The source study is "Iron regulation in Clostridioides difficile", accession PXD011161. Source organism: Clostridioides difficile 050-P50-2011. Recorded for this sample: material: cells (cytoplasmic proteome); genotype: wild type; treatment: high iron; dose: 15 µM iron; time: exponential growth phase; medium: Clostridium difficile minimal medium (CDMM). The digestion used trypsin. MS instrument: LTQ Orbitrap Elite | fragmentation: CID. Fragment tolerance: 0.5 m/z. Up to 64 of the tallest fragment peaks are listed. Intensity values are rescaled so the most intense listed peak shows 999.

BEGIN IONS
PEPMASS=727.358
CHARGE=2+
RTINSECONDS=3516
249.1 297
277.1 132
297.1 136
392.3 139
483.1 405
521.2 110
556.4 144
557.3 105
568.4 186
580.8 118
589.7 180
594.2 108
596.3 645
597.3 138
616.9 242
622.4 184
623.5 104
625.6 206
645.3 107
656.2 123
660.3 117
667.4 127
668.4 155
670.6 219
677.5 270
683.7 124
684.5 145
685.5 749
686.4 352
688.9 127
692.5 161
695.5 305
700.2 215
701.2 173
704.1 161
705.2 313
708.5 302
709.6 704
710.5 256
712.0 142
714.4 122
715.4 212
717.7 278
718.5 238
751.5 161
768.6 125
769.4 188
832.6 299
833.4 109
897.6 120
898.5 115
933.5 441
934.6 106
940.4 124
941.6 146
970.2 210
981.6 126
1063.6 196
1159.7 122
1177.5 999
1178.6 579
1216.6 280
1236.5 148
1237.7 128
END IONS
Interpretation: YIDETM[Oxidation]PWALAK
P(correct): 95%
Alternatives: none
Modifications: oxidation on M6 | Formula: C67H100N14O20S | Observed mass: 1452.701 Da | Residues whose order the peaks leave open: Y1-I2, P7-L10, A11-K12
Fragment ions: 249.1 (a2), 277.1 (b2), 392.3 (b3), 521.2 (b4), 594.2 (a5), 622.4 (b5), 668.4 (y6-NH3), 685.5 (y6), 686.4 (y6 isotope), 751.5 (b6-H2O), 769.4 (b6), 832.6 (y7), 833.4 (y7 isotope), 933.5 (y8), 934.6 (y8 isotope), 1177.5 (y10), 1178.6 (y10 isotope), 1236.5 (b10), 1237.7 (b10 isotope)